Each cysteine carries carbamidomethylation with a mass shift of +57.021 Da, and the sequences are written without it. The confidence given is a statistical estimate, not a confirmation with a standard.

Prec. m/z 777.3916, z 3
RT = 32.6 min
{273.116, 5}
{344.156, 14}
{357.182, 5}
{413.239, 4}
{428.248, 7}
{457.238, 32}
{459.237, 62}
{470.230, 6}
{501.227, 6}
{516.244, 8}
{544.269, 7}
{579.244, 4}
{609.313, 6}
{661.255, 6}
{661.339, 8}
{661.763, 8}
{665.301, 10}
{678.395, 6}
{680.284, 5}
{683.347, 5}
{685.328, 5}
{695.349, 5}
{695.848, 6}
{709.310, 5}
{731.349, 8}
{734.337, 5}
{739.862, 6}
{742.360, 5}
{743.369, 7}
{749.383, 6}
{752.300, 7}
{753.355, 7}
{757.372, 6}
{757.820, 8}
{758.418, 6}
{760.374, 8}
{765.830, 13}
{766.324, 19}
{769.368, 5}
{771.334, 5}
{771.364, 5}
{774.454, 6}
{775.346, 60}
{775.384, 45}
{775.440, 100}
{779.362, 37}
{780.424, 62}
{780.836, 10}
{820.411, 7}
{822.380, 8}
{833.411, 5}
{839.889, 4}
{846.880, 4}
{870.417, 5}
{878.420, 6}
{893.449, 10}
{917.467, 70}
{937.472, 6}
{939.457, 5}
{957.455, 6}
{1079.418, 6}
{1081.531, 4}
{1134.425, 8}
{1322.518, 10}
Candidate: SNAAISPQVGGTGSSVPASTTPSTR, probable
Formula: C95H160N30O38 | Theoretical neutral mass: 2329.1510 Da | Precursor mass error: +0.9 ppm | Matched intensity: 25% | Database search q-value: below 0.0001 | Order taken from the database: S1-A3, P7-V16, S19-R25
Interpreted peaks: {"273.116": "b3", "344.156": "b4", "457.238": "b5", "459.237": "y9++", "544.269": "b6", "749.383": "y7", "820.411": "y8", "917.467": "y9", "937.472": "y20++"}

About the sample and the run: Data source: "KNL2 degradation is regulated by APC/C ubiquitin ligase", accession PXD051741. Material from Arabidopsis thaliana was analysed. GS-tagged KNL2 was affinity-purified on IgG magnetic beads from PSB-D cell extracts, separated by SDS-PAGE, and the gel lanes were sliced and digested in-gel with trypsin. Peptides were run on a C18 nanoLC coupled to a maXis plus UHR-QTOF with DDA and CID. Sample conditions: extract: IgG bead affinity purification, in-gel tryptic digest. The proteins underwent trypsin digestion. The peptides were measured on maXis.